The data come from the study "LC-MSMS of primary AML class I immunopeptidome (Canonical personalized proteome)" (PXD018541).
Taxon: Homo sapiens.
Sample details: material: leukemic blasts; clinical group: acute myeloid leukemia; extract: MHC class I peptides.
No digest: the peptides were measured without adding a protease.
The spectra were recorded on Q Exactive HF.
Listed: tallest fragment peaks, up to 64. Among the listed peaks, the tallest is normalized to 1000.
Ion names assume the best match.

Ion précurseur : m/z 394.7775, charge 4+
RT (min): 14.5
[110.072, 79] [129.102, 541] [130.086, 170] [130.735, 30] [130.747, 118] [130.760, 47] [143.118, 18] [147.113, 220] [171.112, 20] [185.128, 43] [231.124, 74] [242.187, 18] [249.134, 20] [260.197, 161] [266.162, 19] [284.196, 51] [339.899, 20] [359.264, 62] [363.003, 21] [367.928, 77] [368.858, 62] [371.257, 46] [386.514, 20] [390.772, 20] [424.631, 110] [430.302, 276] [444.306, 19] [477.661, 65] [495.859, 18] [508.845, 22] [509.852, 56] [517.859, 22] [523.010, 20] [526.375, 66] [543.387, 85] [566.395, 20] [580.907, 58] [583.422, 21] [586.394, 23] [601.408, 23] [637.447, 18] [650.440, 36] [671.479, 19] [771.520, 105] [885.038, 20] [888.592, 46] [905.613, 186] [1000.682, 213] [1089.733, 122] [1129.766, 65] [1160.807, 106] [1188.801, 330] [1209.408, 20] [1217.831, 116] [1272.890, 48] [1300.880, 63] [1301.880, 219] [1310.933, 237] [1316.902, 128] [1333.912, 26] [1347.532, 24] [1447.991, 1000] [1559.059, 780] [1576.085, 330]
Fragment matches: 110.072 = immonium H, 129.102 = y1-H2O, 130.086 = y1-NH3, 143.118 = internal AV-CO, 147.113 = y1, 171.112 = internal AV, 185.128 = internal LA, 242.187 = y2-H2O, 249.134 = b2-NH3, 260.197 = y2, 266.162 = b2, 284.196 = internal LAV, 359.264 = y3, 430.302 = y4, 444.306 = b7-H2O^2, 508.845 = b8-NH3^2, 543.387 = y5, 650.440 = b11-NH3^2, 671.479 = y6, 888.592 = b7-NH3, 905.613 = b7, 1129.766 = b9-NH3, 1217.831 = b10, 1310.933 = y11, 1316.902 = b11, 1447.991 = y12, 1576.085 = prec
Sequence: KHKRKKVKLAVLK
Estimated confidence: 99%
PTMs: none
Mass error: -1.0 ppm
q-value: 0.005
From protein: Ubiquitin-ribosomal protein eS31 fusion protein (RPS27A, P62979)
Position in protein: 92-104
Species: Homo sapiens
Residues the ladder does not order: K3-V7